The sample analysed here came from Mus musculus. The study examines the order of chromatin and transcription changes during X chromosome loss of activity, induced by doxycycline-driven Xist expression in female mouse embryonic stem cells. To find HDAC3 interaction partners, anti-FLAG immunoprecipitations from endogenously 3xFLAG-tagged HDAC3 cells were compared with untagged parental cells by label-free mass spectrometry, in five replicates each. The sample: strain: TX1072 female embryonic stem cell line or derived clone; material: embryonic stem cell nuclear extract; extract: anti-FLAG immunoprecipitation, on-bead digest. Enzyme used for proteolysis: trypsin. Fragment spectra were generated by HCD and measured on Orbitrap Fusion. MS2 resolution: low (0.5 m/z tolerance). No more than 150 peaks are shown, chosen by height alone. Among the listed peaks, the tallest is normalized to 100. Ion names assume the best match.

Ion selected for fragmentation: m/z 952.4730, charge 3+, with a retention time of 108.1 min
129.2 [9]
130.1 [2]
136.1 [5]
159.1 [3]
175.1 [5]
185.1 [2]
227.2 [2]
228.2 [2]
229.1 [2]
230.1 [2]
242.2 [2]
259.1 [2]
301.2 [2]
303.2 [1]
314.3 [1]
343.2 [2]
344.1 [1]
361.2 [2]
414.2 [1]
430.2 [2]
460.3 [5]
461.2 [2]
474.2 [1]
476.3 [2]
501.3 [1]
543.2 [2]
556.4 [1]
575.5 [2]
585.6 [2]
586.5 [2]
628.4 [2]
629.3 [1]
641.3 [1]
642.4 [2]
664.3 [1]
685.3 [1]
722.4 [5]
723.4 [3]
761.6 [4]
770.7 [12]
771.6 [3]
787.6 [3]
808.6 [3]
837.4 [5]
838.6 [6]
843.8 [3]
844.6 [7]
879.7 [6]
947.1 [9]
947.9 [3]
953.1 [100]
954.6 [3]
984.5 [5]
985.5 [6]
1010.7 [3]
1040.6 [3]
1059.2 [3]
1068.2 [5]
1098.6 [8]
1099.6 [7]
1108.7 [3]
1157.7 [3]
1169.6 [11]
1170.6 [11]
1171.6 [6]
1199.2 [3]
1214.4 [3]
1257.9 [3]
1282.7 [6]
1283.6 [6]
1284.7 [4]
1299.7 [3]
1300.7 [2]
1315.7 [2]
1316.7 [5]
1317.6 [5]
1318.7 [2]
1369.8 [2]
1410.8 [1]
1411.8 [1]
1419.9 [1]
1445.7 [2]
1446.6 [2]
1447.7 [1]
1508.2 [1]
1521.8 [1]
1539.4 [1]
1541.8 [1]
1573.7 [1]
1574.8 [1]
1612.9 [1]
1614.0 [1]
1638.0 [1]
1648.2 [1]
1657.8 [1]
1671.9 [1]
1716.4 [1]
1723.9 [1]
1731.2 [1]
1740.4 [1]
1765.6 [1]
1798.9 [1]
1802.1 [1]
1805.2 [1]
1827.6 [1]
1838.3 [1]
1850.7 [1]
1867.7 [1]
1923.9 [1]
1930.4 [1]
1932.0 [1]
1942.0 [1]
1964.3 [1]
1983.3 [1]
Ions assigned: 175.1 [y1 +R], 361.2 [y2 +W], 460.3 [y3 +V], 722.4 [y5 +FD], 837.4 [y6 +D], 984.5 [y7 +F], 1098.6 [y8 +N], 1316.7 [y10 +FA], 1445.7 [y11 +E], 1573.7 [y12 +K], 787.6 [y12 2+], 838.6 [y20 3+], 228.2 [b2 +LN], 343.2 [b3 +D], 414.2 [b4 +A], 642.4 [b6 +LD], 1040.6 [b9 +RLE], 1282.7 [b11 +EL], 1410.8 [b12 +K], 770.7 [b13 2+ +E], 879.7 [b15 2+ +FA], 1299.7 [y10-NH3], 1521.8 [b13-H2O], 1169.6 [y9 or b10], 159.1 [W immonium], 461.2 [y3 iso1], 1300.7 [y10-NH3 iso1], 1411.8 [b12 iso1]
Matches:
#1 LNDALDRLEELKEFANFDFDVWR, probability 99%
Modifications: none; Monoisotopic mass: 2854.3926 Da; Backbone bonds with an ion: 15 of 22; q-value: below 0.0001; Stretches of unproven order: L1-N2, L5-D6, R7-E9, E10-L11, F14-A15, F19-D20